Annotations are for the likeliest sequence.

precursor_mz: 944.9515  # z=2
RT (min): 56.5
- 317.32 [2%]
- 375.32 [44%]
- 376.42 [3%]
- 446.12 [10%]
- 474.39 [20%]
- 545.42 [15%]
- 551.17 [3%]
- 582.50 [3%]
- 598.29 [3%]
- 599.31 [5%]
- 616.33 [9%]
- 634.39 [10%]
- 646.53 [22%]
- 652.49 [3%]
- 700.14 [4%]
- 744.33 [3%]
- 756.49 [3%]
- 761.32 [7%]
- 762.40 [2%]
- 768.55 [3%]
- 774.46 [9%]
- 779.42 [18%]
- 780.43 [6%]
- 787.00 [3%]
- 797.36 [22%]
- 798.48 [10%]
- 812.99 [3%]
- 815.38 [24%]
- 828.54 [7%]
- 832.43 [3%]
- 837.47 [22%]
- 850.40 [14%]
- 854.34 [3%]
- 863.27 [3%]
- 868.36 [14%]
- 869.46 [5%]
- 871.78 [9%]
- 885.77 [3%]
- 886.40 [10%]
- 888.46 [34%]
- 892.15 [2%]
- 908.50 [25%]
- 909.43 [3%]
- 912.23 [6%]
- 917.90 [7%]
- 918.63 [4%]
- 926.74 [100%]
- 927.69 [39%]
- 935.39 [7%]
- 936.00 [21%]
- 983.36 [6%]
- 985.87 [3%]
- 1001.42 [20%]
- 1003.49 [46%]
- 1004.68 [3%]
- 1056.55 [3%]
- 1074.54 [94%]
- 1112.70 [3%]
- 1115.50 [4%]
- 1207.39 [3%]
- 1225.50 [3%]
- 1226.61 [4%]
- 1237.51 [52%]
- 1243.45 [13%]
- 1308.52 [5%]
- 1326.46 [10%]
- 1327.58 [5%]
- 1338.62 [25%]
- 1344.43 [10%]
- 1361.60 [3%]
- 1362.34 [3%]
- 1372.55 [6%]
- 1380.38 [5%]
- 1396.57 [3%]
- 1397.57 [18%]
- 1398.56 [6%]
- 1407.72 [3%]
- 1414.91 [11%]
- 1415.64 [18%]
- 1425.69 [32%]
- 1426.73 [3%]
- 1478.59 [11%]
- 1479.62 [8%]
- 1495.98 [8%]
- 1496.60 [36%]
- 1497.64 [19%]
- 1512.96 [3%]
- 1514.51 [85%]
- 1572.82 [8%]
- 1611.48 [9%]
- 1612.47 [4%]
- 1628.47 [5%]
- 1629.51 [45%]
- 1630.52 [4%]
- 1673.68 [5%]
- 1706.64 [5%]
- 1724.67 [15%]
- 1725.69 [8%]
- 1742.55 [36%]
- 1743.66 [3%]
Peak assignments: 375.32 is y3 | 474.39 is y4 | 545.42 is y5 | 646.53 is y6 | 774.46 is y7 | 888.46 is y8 | 1003.49 is y9 | 1074.54 is y10 | 1237.51 is y11 | 1338.62 is y12 | 1425.69 is y13 | 1572.82 is y14 | 787.00 is y14++ | 837.47 is y15++ | 551.17 is b5 | 815.38 is b7 | 886.40 is b8 | 1001.42 is b9 | 1115.50 is b10 | 1243.45 is b11 | 1344.43 is b12 | 1415.64 is b13 | 1514.51 is b14 | 1629.51 is b15 | 756.49 is y7-H2O | 1056.55 is y10-H2O | 1407.72 is y13-H2O | 446.12 is b4-H2O | 634.39 is b6-H2O | 797.36 is b7-H2O | 868.36 is b8-H2O | 983.36 is b9-H2O | 1225.50 is b11-H2O | 1226.61 is b11-NH3 | 1397.57 is b13-H2O | 1496.60 is b14-H2O | 936.00 is parent-H2O++ | 376.42 is y3 isotope | 798.48 is b7-H2O isotope | 1004.68 is y9 isotope | 1426.73 is y13 isotope | 1630.52 is b15 isotope
First choice: SQTFSTYADNQTAVDIK (99%)
Calculated monoisotopic mass: 1887.8850 Da; Precursor error: +1.8 ppm; Intensity explained: 62%; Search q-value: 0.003; Neutral mass: 1887.888 Da; Order not shown by the fragments: S1-Q2, I16-K17

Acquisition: Experimental condition: organism: Lentimonas sp; material: cells; extract: soluble proteins, in-gel tryptic digest. Digestion protease: trypsin. Instrument used: LTQ Orbitrap. Fragmentation used: CID. Fragment masses are of low resolution, good to about 0.5 m/z.